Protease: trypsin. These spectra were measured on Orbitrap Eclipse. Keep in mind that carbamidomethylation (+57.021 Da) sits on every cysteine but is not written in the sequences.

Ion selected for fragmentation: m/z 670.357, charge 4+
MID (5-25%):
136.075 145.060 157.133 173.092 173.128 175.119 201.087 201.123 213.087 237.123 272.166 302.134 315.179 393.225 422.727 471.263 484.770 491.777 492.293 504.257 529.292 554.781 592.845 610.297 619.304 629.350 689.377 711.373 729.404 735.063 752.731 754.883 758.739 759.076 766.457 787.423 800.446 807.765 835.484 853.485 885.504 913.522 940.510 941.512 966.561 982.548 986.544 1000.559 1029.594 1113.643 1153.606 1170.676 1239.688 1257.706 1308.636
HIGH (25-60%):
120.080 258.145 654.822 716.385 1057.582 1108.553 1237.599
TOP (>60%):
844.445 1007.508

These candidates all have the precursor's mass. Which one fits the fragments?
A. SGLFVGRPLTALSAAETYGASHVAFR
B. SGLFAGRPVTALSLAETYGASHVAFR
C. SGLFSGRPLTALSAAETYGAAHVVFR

Selected: B, SGLFAGRPVTALSLAETYGASHVAFR.

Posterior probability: 99%
Identified fragments: 844.445 is y8 | 1007.508 is y9 | 1108.553 is y10 | 1237.599 is y11 | 654.822 is y12++ | 716.385 is y6 | 258.145 is b3 | 120.080 is imm. F | 1057.582 is b11 | 504.257 is y9++ | 554.781 is y10++ | 754.883 is y14++ | 759.076 is y22+++ 13C | 787.423 is y7 | 629.350 is y5 | 1308.636 is y12 | 393.225 is y3 | 136.075 is imm. Y | 492.293 is y4 | 619.304 is y11++ | 807.765 is y23+++ | 758.739 is y22+++ | 173.128 is internal-VT-CO | 1239.688 is b13-H2O | 201.087 is internal-AE | 201.123 is internal-VT | 711.373 is y13++ | 173.092 is internal-TA | 422.727 is y8++ | 735.063 is y21+++ | 484.770 is b10-H2O++ | 1170.676 is b12 | 175.119 is y1 | 986.544 is b10 | 1029.594 is a11 | 885.504 is b9 | 610.297 is y11-H2O++ | 529.292 is b11++ | 145.060 is b2 | 1257.706 is b13 | 302.134 is internal-AET | 689.377 is b7 | 315.179 is y5++